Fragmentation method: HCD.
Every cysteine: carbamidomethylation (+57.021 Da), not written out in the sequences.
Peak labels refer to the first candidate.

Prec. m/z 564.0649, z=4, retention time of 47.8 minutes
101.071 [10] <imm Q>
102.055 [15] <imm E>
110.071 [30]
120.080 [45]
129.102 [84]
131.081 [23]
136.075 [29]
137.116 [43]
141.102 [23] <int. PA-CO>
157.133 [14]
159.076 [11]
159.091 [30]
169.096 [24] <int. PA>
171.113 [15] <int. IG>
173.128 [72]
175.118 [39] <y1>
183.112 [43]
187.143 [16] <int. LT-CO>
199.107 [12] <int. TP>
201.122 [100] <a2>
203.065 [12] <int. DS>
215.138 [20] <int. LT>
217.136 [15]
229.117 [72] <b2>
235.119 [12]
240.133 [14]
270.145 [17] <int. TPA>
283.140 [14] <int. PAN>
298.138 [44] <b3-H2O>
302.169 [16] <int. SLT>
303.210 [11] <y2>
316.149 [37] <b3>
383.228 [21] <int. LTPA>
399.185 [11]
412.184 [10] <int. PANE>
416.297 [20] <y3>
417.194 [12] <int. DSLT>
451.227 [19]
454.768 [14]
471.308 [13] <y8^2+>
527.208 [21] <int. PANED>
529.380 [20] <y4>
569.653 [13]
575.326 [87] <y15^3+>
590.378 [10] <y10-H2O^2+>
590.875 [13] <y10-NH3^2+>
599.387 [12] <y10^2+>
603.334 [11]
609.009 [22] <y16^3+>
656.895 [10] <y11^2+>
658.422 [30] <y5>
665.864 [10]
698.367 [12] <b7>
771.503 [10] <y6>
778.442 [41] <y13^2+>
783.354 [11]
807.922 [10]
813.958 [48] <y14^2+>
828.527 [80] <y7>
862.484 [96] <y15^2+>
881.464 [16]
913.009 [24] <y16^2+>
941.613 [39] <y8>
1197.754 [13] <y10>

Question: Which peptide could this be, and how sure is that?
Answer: LDSLTPANEDQKIGIEIIKR
Probability correct: 99%